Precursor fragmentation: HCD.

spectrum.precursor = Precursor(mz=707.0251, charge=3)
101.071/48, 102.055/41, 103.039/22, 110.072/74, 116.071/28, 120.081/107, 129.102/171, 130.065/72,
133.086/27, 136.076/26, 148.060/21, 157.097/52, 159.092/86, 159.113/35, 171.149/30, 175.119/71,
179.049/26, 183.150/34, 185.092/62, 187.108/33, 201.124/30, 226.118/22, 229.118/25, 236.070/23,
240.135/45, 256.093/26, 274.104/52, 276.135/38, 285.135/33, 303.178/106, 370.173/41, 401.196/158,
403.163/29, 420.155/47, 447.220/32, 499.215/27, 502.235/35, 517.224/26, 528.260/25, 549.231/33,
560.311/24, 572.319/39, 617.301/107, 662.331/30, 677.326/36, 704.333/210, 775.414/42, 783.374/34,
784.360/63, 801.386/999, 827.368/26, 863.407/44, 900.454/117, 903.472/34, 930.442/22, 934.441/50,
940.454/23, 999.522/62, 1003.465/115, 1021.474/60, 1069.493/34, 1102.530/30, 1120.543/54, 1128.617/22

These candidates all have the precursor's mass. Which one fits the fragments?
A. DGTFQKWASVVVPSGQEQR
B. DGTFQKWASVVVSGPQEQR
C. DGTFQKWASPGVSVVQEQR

DGTFQKWASVVVPSGQEQR, listed as A.

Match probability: 0.99
Fragment annotation: 101.07 imm(Q) | 102.06 imm(E) | 120.08 imm(F) | 157.10 int(PS-CO) | 159.09 imm(W) | 159.11 int(SV-CO) | 175.12 y1+ | 185.09 int(PS) | 187.11 int(SV) | 256.09 b3-H2O+ | 274.10 b3+ | 276.14 int(FQ) | 303.18 y2+ | 370.17 int(PSGQ) | 401.20 y7++ | 403.16 b4-H2O+ | 499.22 int(PSGQE) | 502.24 b9-H2O++ | 549.23 b5+ | 617.30 y5+ | 677.33 b6+ | 704.33 y6+ | 783.37 y7-H2O+ | 784.36 y7-NH3+ | 801.39 y7+ | 863.41 b7+ | 900.45 y8+ | 934.44 b8+ | 999.52 y9+ | 1003.47 b9-H2O+ | 1021.47 b9+ | 1102.53 b10-H2O+ | 1120.54 b10+